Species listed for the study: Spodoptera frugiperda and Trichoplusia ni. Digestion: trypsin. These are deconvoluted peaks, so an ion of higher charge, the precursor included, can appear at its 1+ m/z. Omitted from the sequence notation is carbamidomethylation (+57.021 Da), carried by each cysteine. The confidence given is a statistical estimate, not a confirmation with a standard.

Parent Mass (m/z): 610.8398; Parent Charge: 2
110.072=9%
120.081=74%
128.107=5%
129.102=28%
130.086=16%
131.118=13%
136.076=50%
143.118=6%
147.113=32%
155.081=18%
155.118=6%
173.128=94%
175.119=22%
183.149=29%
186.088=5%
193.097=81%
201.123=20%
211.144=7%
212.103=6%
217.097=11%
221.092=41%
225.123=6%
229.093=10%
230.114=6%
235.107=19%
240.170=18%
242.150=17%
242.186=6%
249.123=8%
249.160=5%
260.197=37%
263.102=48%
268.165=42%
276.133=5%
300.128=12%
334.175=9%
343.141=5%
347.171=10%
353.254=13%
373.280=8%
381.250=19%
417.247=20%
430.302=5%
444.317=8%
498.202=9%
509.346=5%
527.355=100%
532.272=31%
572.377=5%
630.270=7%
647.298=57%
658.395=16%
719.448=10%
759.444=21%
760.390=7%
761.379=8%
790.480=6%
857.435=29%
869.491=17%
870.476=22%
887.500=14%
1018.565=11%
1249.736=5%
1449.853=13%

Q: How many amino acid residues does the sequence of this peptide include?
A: 11 residues in total.

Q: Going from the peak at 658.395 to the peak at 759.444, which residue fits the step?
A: A difference of 101.049 is observed; it matches threonine (T), residue mass 101.048.

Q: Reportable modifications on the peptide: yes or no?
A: No, none to report.

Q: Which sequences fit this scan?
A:
1) GYIQTMPGILK (prob. 99%)

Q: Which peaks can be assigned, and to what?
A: 527.355: y5, 193.097: a2, 136.076: imm. Y, 268.165: int(PGI), 221.092: b2, 260.197: y2, 147.113: y1, 129.102: y1-H2O, 870.476: y8-NH3, 759.444: y7, 381.250: int(PGIL), 869.491: y8-H2O, 658.395: y6, 130.086: y1-NH3, 887.500: y8, 334.175: b3, 373.280: y3, 242.186: y2-H2O, 430.302: y4

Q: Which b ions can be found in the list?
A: b2 and b3.

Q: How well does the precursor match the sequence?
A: m/z (calc) = 610.8390; error = +1.3 ppm.

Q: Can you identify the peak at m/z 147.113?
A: Identity of m/z 147.113: y1 - the last residue (K), charge 1+.